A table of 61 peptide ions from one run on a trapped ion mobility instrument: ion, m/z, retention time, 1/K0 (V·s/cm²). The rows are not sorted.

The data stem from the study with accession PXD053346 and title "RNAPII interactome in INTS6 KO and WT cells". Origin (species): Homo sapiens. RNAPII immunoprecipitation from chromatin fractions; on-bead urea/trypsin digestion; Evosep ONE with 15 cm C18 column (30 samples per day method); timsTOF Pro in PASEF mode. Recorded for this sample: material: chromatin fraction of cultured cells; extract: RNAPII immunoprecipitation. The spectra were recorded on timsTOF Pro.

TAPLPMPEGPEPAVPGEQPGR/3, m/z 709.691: 28.0 min, 1/K0 0.971
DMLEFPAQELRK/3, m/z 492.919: 27.8 min, 1/K0 0.774
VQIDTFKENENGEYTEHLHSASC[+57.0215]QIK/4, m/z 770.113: 18.9 min, 1/K0 0.925
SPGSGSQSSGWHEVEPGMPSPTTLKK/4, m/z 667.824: 19.9 min, 1/K0 0.915
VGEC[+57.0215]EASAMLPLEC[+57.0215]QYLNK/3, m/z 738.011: 32.5 min, 1/K0 0.993
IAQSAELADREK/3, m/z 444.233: 9.6 min, 1/K0 0.765
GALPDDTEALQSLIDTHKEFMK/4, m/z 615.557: 34.8 min, 1/K0 0.865
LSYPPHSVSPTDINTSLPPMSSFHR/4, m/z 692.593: 28.6 min, 1/K0 0.890
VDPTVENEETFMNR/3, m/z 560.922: 22.5 min, 1/K0 0.801
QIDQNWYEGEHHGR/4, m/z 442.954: 11.0 min, 1/K0 0.715
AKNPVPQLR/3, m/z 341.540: 12.4 min, 1/K0 0.670
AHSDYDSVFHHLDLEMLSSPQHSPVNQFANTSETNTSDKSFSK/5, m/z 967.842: 31.1 min, 1/K0 1.133
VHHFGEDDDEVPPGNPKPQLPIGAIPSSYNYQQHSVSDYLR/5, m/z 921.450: 29.3 min, 1/K0 1.106
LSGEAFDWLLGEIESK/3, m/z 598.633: 42.8 min, 1/K0 0.845
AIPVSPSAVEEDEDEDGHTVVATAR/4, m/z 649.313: 23.2 min, 1/K0 0.912
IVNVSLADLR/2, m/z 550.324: 28.9 min, 1/K0 0.865
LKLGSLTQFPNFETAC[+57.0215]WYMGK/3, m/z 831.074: 39.9 min, 1/K0 0.943
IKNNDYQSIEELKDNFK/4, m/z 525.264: 23.7 min, 1/K0 0.827
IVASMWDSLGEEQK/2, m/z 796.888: 29.5 min, 1/K0 1.020
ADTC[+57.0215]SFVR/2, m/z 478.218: 13.2 min, 1/K0 0.793
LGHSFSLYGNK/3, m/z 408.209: 17.8 min, 1/K0 0.713
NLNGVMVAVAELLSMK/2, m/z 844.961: 43.0 min, 1/K0 1.163
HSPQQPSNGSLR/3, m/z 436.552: 6.2 min, 1/K0 0.737
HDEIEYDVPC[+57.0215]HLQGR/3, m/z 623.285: 18.2 min, 1/K0 0.874
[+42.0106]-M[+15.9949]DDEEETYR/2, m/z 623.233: 12.6 min, 1/K0 0.884
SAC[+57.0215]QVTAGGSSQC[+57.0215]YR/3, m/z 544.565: 10.4 min, 1/K0 0.816
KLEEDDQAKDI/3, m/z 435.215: 10.9 min, 1/K0 0.694
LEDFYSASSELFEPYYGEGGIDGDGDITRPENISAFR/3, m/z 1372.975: 41.4 min, 1/K0 1.190
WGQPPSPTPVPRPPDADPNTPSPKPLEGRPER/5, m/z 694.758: 20.5 min, 1/K0 0.946
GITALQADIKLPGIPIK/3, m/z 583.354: 36.0 min, 1/K0 0.790
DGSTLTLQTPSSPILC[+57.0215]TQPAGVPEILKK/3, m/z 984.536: 35.4 min, 1/K0 1.048
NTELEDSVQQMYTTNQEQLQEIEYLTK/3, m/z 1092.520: 42.3 min, 1/K0 1.084
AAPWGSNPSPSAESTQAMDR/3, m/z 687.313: 20.4 min, 1/K0 0.923
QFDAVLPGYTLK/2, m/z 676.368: 31.1 min, 1/K0 0.994
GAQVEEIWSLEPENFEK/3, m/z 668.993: 35.9 min, 1/K0 0.920
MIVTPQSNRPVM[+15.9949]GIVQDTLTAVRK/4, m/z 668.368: 29.0 min, 1/K0 0.917
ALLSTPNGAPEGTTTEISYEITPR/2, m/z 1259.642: 31.0 min, 1/K0 1.242
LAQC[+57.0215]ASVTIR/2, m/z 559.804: 19.7 min, 1/K0 0.871
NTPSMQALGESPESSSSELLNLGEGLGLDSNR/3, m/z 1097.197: 41.3 min, 1/K0 1.123
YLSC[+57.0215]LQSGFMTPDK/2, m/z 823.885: 28.6 min, 1/K0 1.062
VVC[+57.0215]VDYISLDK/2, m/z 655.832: 27.2 min, 1/K0 0.941
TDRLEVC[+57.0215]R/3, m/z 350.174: 9.6 min, 1/K0 0.690
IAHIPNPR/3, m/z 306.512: 11.3 min, 1/K0 0.660
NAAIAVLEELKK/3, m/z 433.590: 29.4 min, 1/K0 0.769
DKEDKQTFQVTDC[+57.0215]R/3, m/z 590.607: 11.5 min, 1/K0 0.795
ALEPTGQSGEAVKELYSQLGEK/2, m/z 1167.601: 29.8 min, 1/K0 1.216
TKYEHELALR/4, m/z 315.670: 12.1 min, 1/K0 0.678
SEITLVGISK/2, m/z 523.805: 25.1 min, 1/K0 0.837
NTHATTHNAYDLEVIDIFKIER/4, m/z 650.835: 32.8 min, 1/K0 0.938
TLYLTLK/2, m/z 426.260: 25.7 min, 1/K0 0.776
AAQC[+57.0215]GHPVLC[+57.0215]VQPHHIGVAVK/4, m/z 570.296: 17.1 min, 1/K0 0.855
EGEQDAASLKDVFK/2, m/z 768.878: 22.5 min, 1/K0 1.042
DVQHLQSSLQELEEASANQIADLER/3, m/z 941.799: 42.6 min, 1/K0 0.989
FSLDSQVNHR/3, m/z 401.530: 15.2 min, 1/K0 0.713
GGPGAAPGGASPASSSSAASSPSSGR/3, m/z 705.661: 10.2 min, 1/K0 0.951
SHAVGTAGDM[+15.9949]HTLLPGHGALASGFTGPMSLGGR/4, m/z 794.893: 27.1 min, 1/K0 1.014
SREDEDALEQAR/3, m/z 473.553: 10.5 min, 1/K0 0.767
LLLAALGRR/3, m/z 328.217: 23.3 min, 1/K0 0.698
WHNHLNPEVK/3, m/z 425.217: 10.1 min, 1/K0 0.754
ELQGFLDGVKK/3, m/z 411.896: 22.3 min, 1/K0 0.731
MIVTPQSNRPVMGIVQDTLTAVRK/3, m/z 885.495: 33.0 min, 1/K0 1.087